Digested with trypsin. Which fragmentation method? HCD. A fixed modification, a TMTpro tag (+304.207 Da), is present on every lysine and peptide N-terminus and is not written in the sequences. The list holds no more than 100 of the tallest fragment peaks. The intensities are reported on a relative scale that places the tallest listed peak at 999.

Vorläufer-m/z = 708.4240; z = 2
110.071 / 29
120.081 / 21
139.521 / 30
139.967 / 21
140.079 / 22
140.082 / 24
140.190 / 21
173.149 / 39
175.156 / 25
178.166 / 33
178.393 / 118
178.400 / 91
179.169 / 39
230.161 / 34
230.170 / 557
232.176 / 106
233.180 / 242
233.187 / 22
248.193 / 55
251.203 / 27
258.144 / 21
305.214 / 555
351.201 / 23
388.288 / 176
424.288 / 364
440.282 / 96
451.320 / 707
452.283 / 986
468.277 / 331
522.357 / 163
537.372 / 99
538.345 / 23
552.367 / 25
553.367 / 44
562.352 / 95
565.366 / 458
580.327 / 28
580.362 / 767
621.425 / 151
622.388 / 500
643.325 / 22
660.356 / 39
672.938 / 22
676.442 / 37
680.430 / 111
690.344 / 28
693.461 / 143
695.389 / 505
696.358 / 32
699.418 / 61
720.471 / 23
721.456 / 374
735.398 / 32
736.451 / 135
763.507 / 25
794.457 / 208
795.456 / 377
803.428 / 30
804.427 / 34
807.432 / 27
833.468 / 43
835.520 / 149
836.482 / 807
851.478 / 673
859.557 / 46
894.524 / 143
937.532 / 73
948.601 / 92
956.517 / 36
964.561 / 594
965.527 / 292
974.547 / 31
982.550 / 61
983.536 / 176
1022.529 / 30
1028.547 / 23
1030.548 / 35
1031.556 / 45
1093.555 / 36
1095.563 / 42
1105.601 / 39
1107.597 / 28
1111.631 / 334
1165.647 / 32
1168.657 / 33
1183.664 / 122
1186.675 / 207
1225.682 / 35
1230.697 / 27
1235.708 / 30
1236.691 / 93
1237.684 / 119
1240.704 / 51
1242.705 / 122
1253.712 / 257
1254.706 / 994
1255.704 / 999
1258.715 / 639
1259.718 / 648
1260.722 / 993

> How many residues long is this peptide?
Its length is 7 residues.

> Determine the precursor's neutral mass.
Computed: 1414.833 Da. Method: (m/z − 1.00728) × 2.

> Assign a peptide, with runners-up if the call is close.
FLGVDEK - 0.99

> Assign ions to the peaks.
452.283 is b1, 836.482 is b5, 580.362 is y2, 451.320 is y1, 851.478 is y5, 964.561 is y6, 305.214 is whole tag, 695.389 is y3, 622.388 is b3, 565.366 is b2, 721.456 is b4, 424.288 is a1, 965.527 is b6, 794.457 is y4, 693.461 is a4, 537.372 is a2, 562.352 is y2-H2O, 937.532 is a6, 699.418 is parent-H2O 2+, 833.468 is y5-H2O, 120.081 is Imm-F

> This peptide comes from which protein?
Ribosomal RNA-processing protein 17 (RRP17, Q04031), residues 197 to 203.

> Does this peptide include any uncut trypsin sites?
Zero.

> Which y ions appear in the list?
y1, y2, y3, y4, y5 and y6.

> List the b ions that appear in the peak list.
b1, b2, b3, b4, b5 and b6.